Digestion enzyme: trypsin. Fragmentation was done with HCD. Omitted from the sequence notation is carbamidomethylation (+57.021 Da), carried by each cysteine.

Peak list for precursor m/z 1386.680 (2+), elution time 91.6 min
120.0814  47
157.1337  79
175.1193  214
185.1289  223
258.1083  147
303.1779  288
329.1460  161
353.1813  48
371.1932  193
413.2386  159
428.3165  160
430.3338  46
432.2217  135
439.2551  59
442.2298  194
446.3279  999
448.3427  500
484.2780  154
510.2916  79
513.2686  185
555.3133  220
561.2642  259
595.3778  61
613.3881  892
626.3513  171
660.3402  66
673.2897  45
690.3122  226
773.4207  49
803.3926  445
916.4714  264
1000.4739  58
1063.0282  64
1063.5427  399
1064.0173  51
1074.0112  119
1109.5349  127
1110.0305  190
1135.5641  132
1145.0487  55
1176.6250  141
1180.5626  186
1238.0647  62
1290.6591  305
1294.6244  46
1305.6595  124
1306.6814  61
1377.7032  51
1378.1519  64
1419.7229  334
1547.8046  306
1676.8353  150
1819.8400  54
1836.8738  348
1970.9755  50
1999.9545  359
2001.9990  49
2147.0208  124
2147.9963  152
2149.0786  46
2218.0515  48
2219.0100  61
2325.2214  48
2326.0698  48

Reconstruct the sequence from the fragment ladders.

Precursor record: m/z 1386.680 | charge 2+ | neutral mass 2771.345 Da.

Starting from water plus a proton (19.018), the y series reads from the C-terminus:
y1 175.1193: +156.1015 = R
y2 303.1779: +128.0586 = Q
y3 432.2217: +129.0438 = E
y4 561.2642: +129.0425 = E
y5 690.3122: +129.0480 = E
y6 803.3926: +113.0804 = L/I
y7 916.4714: +113.0788 = L/I
y8 1063.5427: +147.0713 = F
y9 1176.6250: +113.0823 = L/I
y10 1290.6591: +114.0341 = N
y12 1547.8046: +257.1455 = a gap consistent with E + K, or R + T
y13 1676.8353: +129.0307 = E
y14 1836.8738: +160.0385 = C(+57.02)
y15 1999.9545: +163.0807 = Y
y16 2147.0208: +147.0663 = F
y17 2218.0515: +71.0307 = A
Step from the final y ion to the whole peptide (MH+): 554.30 = residues not identified by this step

Series: b; read from: N-terminus; start: a proton (1.007):
b2 185.1289: +184.1216 = a gap consistent with A + L/I
b4 413.2386: +228.1097 = a gap consistent with D + L/I, or E + V, or M + P
b5 484.2780: +71.0394 = A
b6 555.3133: +71.0353 = A
b7 626.3513: +71.0380 = A
b8 773.4207: +147.0694 = F

These singly charged ions give only part of the sequence: {184.1216}{228.1097}AAAFYCE{257.1455}NLFLLEEEQR. Read L as L or I.

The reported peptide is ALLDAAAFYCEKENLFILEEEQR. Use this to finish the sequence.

Gap 184.1216 -> AL (184.121)
Gap 228.1097 -> LD (228.111)
Gap 257.1455 -> KE (257.138)
Whole peptide: calculated 2771.348 Da, measured 2771.345.

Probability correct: 99%
Interpreted peaks:
ion	m/z
y6	803.3926
y8	1063.5427
y15	1999.9545
y14	1836.8738
y11	1419.7229
y12	1547.8046
y10	1290.6591
y2	303.1779
y7	916.4714
y4	561.2642
y5	690.3122
b2	185.1289
b6	555.3133
y1	175.1193
internal LDAA	371.1932
y17++ 13C	1110.0305
y19++	1180.5626
b7	626.3513
internal DAAA	329.1460
b4	413.2386
b5	484.2780
y13	1676.8353
internal EQ	258.1083
y9	1176.6250
y3	432.2217
y17++	1109.5349
y16	2147.0208
y16++	1074.0112
a2	157.1337
precursor-NH3++	1378.1519
y20++	1238.0647
y15++	1000.4739
y18++	1145.0487
y14-NH3	1819.8400
b8	773.4207
y17	2218.0515
F immonium	120.0814
y21++	1294.6244
y5-NH3	673.2897